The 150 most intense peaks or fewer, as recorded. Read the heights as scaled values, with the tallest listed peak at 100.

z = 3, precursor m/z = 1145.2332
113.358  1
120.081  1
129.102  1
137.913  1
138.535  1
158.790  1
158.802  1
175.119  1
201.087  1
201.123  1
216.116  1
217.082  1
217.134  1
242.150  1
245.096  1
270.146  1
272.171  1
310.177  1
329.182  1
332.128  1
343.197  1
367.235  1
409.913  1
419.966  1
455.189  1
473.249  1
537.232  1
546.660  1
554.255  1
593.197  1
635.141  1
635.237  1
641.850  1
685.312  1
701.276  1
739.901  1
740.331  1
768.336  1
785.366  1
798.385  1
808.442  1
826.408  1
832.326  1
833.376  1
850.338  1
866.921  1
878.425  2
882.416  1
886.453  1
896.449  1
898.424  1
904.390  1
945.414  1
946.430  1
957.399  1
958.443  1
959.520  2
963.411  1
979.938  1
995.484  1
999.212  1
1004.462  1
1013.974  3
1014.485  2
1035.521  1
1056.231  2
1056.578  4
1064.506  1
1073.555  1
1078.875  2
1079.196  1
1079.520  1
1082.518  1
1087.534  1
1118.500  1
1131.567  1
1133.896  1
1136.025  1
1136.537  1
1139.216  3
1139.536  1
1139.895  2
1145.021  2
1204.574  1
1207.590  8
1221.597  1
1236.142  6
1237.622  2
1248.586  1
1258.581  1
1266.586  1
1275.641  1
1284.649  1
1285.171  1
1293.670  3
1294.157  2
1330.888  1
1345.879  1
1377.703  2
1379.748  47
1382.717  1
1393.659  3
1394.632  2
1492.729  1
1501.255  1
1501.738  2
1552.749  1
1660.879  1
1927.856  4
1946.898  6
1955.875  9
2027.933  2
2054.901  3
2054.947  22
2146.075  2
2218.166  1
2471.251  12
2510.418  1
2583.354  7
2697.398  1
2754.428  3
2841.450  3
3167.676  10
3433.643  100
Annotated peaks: 175.119 y1; 272.171 y2; 886.453 y7; 641.850 y11^2+; 1379.748 y12; 739.901 y13^2+; 808.442 y14^2+; 2146.075 y18; 1073.555 y18^2+; 2471.251 y21; 1236.142 y21^2+; 2697.398 y23; 2754.428 y24; 1377.703 y24^2+; 2841.450 y25; 1501.255 y26^2+; 201.087 b2; 332.128 b3; 593.197 b5; 850.338 b8; 963.411 b9; 1955.875 b17; 2054.947 b18; 1492.729 y26-NH3^2+; 832.326 b8-H2O; 945.414 b9-H2O; 1139.216 precursor-H2O^3+; 1139.536 precursor-NH3^3+; 3433.643 precursor
Match: AEMTC(cam)SGILPIDQMRDHVPPVSLVC(cam)QNIPR - highly likely
Precursor mass error: +0.1 ppm | Share of listed intensity explained: 68% | Source protein: Large subunit GTPase 1 homolog (LSG1, Q9H089) | Protein positions: 451-480 | Precursor neutral mass: 3432.678 Da | Stretches of unproven order: A1-E2, P10-D12, Q13-D16, P20-L23, V24-I28

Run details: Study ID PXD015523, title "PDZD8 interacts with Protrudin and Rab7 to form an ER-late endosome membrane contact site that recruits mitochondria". The sample was obtained from Homo sapiens. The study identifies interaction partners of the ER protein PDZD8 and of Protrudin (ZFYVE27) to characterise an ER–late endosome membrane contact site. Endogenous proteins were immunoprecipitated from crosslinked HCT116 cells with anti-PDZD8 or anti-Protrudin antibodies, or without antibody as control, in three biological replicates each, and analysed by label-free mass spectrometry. DSP-crosslinked HCT116 lysates; antibody pull-down on protein G magnetic beads, on-column trypsin digestion, C18 StageTips; 50 cm PepMap column, 140 min gradient, Q Exactive Plus, data-dependent top-10 HCD; MaxQuant/Andromeda peak lists. The sample: strain: HCT116; material: cells; treatment: DSP crosslinking; extract: immunoprecipitation, on-bead tryptic digest. Protein cleavage by trypsin. The spectra were recorded on Q Exactive Plus. Note that fragments of known charge are reported as if singly charged.